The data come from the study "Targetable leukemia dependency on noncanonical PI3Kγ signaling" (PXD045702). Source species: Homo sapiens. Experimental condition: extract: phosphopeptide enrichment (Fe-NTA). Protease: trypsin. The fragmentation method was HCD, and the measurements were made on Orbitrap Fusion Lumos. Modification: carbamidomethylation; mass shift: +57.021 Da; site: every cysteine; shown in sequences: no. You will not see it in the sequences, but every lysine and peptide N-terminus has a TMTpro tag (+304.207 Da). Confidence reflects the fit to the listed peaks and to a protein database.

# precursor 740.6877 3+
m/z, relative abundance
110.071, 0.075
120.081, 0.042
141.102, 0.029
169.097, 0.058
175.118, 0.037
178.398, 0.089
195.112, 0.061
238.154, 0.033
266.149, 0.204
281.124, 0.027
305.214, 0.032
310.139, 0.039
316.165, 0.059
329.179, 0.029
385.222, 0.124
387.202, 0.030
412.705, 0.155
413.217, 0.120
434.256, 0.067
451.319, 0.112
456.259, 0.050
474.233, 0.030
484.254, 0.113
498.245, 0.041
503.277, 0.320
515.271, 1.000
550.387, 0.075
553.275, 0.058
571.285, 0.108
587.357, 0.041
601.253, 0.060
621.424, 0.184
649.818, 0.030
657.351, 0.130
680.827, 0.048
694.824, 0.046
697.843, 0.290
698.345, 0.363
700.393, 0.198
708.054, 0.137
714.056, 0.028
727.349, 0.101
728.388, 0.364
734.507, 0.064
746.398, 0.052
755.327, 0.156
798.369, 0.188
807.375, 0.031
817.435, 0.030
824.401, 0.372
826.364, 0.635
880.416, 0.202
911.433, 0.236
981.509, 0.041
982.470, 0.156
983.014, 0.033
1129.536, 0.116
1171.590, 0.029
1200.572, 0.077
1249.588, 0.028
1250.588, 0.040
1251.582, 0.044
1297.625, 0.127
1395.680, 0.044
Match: ES[Phospho]PGAPPAFASPPDPWGR (0.99)
Modified residues: phosphorylation on S2
Calculated mass: 2219.0373 Da
Precursor error: +1.8 ppm
Matched intensity: 75%
Bond coverage: 13 of 17
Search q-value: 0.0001
Protein's organism: Homo sapiens
Precursor neutral mass: 2219.041 Da
Order not fixed by the main ion series: P3-G4, P13-D14, P15-G17
Peak assignments:
- F immonium, 120.08
- int AP-28, 141.10
- int AP, 169.10
- y1, 175.12
- int PP, 195.11
- int APP, 266.15
- whole tag, 305.21
- int PPD, 310.14
- int PAF, 316.17
- int PAFA, 387.20
- y7(2+), 412.71
- int PPAF, 413.22
- b1, 434.26
- int PAFAS, 474.23
- int PPAFA, 484.25
- y4-17, 498.25
- b2-98, 503.28
- y4, 515.27
- int PPAFAS, 571.29
- b2, 601.25
- b4-98, 657.35
- y13(2+), 697.84
- y13(2+) 13C, 698.35
- y6, 727.35
- b5-98, 728.39
- b4, 755.33
- a5, 798.37
- y7-17, 807.38
- y7, 824.40
- b5, 826.36
- y8, 911.43
- y9, 982.47
- y10, 1129.54
- y11, 1200.57
- y12, 1297.63